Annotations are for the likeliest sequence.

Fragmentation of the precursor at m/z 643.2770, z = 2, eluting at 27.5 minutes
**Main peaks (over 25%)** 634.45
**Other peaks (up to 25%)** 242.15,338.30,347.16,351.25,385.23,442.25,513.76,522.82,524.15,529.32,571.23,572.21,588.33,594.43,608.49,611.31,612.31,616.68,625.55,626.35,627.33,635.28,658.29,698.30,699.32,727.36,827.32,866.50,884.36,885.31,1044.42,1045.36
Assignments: 242.15 -> b2, 338.30 -> y2, 385.23 -> b3-NH3, 522.82 -> y9^2, 524.15 -> y4, 571.23 -> b5-NH3, 572.21 -> b5-NH3 iso1, 588.33 -> b5, 611.31 -> y5, 612.31 -> y5 iso1, 634.45 -> parent-H2O^2, 698.30 -> y6, 699.32 -> y6 iso1, 884.36 -> y8, 885.31 -> y8 iso1, 1044.42 -> y9, 1045.36 -> y9 iso1
Candidate: QIC(+57.02)GESSGEYR
Chance of being right: 99%
Alternatives: none close
Chemical formula: C51H80N16O21S
Theoretical neutral mass: 1284.5405 Da
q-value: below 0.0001
Measured neutral mass: 1284.539 Da
Order taken from the database: Q1-I2, G4-E5, G8-E9, Y10-R11

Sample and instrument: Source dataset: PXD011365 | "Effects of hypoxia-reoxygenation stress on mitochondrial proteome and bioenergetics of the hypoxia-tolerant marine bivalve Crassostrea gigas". The sample derives from Magallana gigas. Experimental condition: material: gill mitochondria; extract: phosphoprotein-enriched mitochondrial proteins. Protease used: trypsin. Acquired with CID fragmentation. Fragment tolerance: 0.5 m/z.